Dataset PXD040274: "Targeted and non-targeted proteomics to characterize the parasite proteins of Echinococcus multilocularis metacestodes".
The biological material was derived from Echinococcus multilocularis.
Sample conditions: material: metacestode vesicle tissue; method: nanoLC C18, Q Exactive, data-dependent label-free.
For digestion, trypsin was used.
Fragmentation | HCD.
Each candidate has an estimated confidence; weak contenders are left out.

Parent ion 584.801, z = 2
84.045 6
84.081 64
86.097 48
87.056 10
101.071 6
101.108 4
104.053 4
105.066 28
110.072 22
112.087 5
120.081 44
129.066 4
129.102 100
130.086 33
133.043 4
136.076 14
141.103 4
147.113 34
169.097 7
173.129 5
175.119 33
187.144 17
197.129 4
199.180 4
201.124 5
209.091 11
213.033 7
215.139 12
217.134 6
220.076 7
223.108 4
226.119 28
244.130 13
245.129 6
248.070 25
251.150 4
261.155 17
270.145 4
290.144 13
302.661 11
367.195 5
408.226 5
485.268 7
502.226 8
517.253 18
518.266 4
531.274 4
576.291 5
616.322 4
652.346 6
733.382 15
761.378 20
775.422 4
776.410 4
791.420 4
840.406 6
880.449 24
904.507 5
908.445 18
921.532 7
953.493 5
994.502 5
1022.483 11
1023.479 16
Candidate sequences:
1. SC[Carbamidomethyl]IRPFFNK (prob. 99%)
Modified residues: carbamidomethylation on C2; Formula: C53H81N15O13S; Species: Echinococcus multilocularis; Observed mass: 1167.587 Da; Order not shown by the fragments: S1-C2, I3-R4, P5-F6
Assignments:
84.081	imm(K-NH3)
86.097	imm(L/I)
87.056	imm(N)
101.108	imm(K)
112.087	imm(R-NH3)
120.081	imm(F)
129.102	y(1)-H2O
130.086	y(1)-NH3
133.043	imm(C(cam))
147.113	y(1)
220.076	a(2)
244.130	y(2)-NH3
248.070	b(2)
261.155	y(2)
408.226	y(3)
517.253	b(4)
576.291	precursor-NH3++
652.346	y(5)
733.382	a(6)
761.378	b(6)
791.420	y(6)-NH3
880.449	a(7)
904.507	y(7)-NH3
908.445	b(7)
921.532	y(7)
1022.483	b(8)